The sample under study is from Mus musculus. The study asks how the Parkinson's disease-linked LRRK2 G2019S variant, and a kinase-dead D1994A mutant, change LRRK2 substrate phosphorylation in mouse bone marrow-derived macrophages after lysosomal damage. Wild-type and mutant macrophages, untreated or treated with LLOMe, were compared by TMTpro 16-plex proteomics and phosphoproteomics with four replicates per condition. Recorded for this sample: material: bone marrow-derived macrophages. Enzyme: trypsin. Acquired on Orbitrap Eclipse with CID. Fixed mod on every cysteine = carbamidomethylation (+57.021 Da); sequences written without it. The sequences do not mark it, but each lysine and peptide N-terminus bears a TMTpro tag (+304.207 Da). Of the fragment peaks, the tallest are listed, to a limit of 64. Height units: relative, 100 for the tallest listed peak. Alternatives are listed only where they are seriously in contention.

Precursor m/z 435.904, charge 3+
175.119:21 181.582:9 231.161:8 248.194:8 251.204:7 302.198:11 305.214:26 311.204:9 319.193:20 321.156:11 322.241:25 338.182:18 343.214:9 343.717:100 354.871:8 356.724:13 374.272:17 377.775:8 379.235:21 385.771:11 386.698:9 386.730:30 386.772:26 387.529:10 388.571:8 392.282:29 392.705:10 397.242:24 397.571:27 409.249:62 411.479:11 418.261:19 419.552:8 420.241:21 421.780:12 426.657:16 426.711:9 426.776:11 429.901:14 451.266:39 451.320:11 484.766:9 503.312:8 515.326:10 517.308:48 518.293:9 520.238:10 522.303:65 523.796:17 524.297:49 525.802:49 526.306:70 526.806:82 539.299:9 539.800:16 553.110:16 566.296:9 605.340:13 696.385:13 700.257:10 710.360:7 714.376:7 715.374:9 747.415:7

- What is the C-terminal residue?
  Arginine, i.e. R.

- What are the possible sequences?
  RAAT[+79.9663]AIYR
Estimated confidence: confident

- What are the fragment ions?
  * 175.119 = y1 +R
* 338.182 = y2 +Y
* 451.266 = y3 +I
* 522.303 = y4 +A
* 231.161 = b1++ +R
* 302.198 = b3++ +AA
* 392.705 = b4++ +T[+79.9663]
* 484.766 = b6++ +AI
* 566.296 = b7++ +Y
* 321.156 = y2-NH3
* 605.340 = y5-H3PO4
* 747.415 = y7-H3PO4
* 515.326 = b2-NH3
* 343.717 = b4-H3PO4++
* 379.235 = b5-H3PO4++
* 517.308 = b7-H3PO4++
* 429.901 = precursor-H2O+++
* 305.214 = whole tag

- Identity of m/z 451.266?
  The ion y3 accounts for m/z 451.266: the last 3 residues (IYR), charge 1+.

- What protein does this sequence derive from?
  Isoform 1 of RNA-binding protein Raly (Raly, Q64012-2), residues 103 to 110; number of other genes with the same peptide: 1.

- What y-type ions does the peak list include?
  y1, y2, y3 and y4.

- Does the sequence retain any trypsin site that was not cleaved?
  Yes: after R1 (1 in all).